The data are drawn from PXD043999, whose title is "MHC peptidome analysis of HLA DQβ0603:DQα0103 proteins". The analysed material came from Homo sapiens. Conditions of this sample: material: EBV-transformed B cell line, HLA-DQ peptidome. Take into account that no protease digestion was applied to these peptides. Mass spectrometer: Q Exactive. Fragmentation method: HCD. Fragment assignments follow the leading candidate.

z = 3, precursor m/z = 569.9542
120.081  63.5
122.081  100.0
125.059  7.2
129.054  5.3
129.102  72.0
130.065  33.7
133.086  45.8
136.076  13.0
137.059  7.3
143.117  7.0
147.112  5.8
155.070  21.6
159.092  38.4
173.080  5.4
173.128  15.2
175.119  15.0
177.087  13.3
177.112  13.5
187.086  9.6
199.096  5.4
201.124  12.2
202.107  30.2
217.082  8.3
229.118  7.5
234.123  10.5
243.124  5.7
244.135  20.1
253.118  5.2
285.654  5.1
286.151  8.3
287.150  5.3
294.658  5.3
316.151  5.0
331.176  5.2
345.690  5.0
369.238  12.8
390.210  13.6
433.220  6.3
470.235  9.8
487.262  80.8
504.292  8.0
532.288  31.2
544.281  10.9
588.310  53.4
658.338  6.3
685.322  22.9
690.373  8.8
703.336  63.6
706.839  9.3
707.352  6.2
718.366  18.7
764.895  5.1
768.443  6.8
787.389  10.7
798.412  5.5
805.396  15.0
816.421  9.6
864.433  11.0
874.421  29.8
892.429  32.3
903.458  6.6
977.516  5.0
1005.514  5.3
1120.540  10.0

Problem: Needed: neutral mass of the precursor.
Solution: Applying (m/z − 1.00728) × 3 yields 1706.841 Da.

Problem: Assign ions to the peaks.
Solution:
175.119 → y1 +R
390.210 → y3 +SQ
487.262 → y4 +P
244.135 → y4(2+)
588.310 → y5 +T
294.658 → y5(2+)
703.336 → y6 +D
816.421 → y7 +L
903.458 → y8 +S
286.151 → b2 +ER
433.220 → b3 +F
532.288 → b4 +V
718.366 → b5 +W
805.396 → b6 +S
892.429 → b7 +S
1005.514 → b8 +L
1120.540 → b9 +D
470.235 → y4-17
285.654 → y5-18(2+)
685.322 → y6-18
798.412 → y7-18
787.389 → b6-18
874.421 → b7-18
504.292 → a4
690.373 → a5
864.433 → a7
977.516 → a8
173.128 → int. SL-28
201.124 → int. SL
217.082 → int. DT
229.118 → int. LD
316.151 → int. SLD
120.081 → imm F
159.092 → imm W

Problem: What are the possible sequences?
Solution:
  ERFVWSSLDTPSQR - 0.99